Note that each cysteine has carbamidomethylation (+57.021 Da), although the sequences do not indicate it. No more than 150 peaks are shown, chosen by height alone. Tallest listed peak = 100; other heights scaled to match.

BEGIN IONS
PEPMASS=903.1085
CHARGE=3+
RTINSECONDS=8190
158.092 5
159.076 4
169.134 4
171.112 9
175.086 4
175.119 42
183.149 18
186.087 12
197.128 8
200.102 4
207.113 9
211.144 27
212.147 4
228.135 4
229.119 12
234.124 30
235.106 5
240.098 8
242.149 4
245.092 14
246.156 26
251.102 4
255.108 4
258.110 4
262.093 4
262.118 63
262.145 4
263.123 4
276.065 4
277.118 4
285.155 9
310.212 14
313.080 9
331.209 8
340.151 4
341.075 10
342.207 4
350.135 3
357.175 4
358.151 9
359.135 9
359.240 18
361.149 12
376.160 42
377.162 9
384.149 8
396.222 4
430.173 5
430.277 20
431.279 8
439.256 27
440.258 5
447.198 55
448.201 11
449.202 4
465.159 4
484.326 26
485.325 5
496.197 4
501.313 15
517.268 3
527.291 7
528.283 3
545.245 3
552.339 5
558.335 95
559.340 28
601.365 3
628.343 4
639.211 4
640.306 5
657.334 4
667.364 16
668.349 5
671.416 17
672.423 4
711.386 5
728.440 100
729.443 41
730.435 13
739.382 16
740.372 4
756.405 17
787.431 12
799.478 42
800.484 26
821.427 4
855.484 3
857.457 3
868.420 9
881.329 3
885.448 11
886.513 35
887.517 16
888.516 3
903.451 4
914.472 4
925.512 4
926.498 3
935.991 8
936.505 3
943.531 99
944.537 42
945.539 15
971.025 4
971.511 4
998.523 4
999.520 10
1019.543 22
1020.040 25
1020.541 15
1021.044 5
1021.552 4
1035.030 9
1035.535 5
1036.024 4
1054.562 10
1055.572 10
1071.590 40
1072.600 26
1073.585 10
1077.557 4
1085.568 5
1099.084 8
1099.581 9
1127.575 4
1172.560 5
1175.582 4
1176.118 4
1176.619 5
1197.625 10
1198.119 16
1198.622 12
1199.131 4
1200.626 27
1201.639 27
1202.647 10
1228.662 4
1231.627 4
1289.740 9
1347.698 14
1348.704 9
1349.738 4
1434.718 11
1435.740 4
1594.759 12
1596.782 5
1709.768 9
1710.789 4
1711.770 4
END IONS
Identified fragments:
175.119 → y1 +R
246.156 → y2 +A
359.240 → y3 +L
430.277 → y4 +A
501.313 → y5 +A
558.335 → y6 +G
671.416 → y7 +L
728.440 → y8 +G
799.478 → y9 +A
886.513 → y10 +S
943.531 → y11 +G
1071.590 → y12 +Q
1200.626 → y13 +E
1347.698 → y14 +F
1434.718 → y15 +S
1594.759 → y16 +C
262.118 → b2 +NF
376.160 → b3 +N
447.198 → b4 +A
657.334 → b6 +PL
756.405 → b7 +V
885.448 → b8 +E
998.523 → b9 +I
158.092 → y1-NH3
925.512 → y11-H2O
926.498 → y11-NH3
1054.562 → y12-NH3
527.291 → y12-H2O 2+
245.092 → b2-NH3
358.151 → b3-H2O
359.135 → b3-NH3
430.173 → b4-NH3
640.306 → b6-NH3
739.382 → b7-NH3
868.420 → b8-NH3
234.124 → a2
159.076 → int(SA)
171.112 → int(GL)
183.149 → int(PL-CO)
186.087 → int(NA)
200.102 → int(GAA)
207.113 → int(SF-CO)
211.144 → int(PL)
228.135 → int(GLG)
229.119 → int(VE)
235.106 → int(SF)
240.098 → int(EQ-H2O)
242.149 → int(AGL)
258.110 → int(EQ)
276.065 → int(DC)
277.118 → int(FE)
310.212 → int(PLV)
396.222 → int(NAPL)
439.256 → int(PLVE)
552.339 → int(PLVEI)
667.364 → int(PLVEID)
212.147 → int(PL) isotope
263.123 → b2 isotope
377.162 → b3 isotope
431.279 → y4 isotope
440.258 → int(PLVE) isotope
448.201 → b4 isotope
449.202 → b4 2nd isotope
559.340 → y6 isotope
672.423 → y7 isotope
729.443 → y8 isotope
800.484 → y9 isotope
887.517 → y10 isotope
888.516 → y10 2nd isotope
944.537 → y11 isotope
945.539 → y11 2nd isotope
1055.572 → y12-NH3 isotope
1072.600 → y12 isotope
1201.639 → y13 isotope
1202.647 → y13 2nd isotope
1348.704 → y14 isotope
Proposed peptide: NFNAPLVEIDCSFEQGSAGLGAALAR
ID confidence: 99%
Molecular formula: C117H183N33O39S | Calculated mass: 2706.3072 Da | Explained intensity: 75% | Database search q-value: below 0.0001 | Measured neutral mass: 2706.304 Da | Residues the ladder does not order: N1-F2, P5-L6

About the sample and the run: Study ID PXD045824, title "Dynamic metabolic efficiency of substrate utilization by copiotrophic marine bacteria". Organisms in this study: Alteromonas macleodii and Ruegeria pomeroyi DSS-3. Recorded for this sample: strain: DSS-3; material: cells; medium: acetate. Proteolytic enzyme: trypsin. Data were collected on Orbitrap Fusion.